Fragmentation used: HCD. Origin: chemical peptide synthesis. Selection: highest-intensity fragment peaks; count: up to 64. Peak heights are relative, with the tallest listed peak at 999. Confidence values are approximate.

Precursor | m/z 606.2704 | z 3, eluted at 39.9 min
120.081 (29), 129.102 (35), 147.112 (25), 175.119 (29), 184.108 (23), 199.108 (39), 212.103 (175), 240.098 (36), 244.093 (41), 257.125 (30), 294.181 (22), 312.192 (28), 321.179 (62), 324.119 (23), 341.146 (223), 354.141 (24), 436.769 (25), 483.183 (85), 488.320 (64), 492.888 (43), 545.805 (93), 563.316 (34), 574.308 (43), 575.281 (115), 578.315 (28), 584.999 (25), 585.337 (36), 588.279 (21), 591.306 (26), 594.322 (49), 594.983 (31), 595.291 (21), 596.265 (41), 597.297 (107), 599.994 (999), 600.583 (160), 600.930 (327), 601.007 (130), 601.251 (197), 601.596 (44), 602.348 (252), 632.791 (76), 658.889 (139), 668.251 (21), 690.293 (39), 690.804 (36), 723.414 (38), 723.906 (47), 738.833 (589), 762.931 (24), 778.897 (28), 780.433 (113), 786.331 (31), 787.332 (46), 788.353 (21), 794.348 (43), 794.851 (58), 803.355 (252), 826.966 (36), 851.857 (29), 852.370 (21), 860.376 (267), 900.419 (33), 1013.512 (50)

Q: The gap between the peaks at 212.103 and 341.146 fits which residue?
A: Peak-to-peak difference 129.043; matches glutamate (E), residue mass 129.043.

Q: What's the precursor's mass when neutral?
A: In daltons, 1815.789, from (m/z − 1.00728) × 3.

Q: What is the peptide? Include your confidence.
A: PNEPDDYMVDYFRR
Certainty: 99%

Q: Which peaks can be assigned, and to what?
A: Imm-F 120.08; y_1+ 175.12; a_2+ 184.11; b_2+ 212.10; y_4++ 321.18; b_3-NH3+ 324.12; b_3+ 341.15; y_11+++ 492.89; y_8++ 575.28; y_9++ 632.79; b_6+ 668.25; y_11++ 738.83; y_12-H2O++ 794.35; y_12-H2O++ iso1 794.85; y_12++ 803.36; y_13-NH3++ 851.86; y_13++ 860.38